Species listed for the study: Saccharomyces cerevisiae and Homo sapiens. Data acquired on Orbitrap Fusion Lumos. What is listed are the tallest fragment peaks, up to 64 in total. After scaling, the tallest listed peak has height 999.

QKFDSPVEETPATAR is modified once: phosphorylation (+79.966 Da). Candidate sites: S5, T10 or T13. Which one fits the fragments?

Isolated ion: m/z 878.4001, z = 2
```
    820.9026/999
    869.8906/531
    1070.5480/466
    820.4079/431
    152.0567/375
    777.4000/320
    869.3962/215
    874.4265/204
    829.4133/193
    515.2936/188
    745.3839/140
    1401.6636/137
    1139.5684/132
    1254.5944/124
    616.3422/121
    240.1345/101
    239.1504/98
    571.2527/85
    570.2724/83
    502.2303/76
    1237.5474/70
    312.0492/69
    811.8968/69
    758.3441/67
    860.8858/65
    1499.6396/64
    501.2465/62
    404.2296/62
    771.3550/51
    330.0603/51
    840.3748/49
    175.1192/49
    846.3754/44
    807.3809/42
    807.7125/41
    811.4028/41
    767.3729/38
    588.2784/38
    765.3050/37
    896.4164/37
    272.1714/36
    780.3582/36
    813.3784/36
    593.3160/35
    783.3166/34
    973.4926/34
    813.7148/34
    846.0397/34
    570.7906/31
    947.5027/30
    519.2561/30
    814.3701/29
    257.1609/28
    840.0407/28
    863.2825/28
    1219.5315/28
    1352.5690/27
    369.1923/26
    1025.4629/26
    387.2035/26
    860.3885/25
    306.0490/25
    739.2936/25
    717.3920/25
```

Position of the modification: S5. Written out: QKFDS(+79.97)PVEETPATAR. When tested against y7 at 745.3839, y8 at 874.4265 and y10 at 1070.5480, the placement at S5 holds and the placement at T10 does not. Agreement with y5 at 515.2936, y8 at 874.4265 and y10 at 1070.5480 is found for S5 but not for T13.

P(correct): 99%
Labelled peaks:
mz,ion
175.1192,y1
515.2936,y5
616.3422,y6
745.3839,y7
874.4265,y8
973.4926,y9
1070.5480,y10
1237.5474,y11
1352.5690,y12
1499.6396,y13
814.3701,y14++
257.1609,b2
404.2296,b3
519.2561,b4
1139.5684,y11-H3PO4
1219.5315,y11-H2O
1254.5944,y12-H3PO4
1401.6636,y13-H3PO4
239.1504,b2-H2O
240.1345,b2-NH3
387.2035,b3-NH3
501.2465,b4-H2O
502.2303,b4-NH3
588.2784,b5-H3PO4
829.4133,precursor-H3PO4++
869.3962,precursor-H2O++
869.8906,precursor-NH3++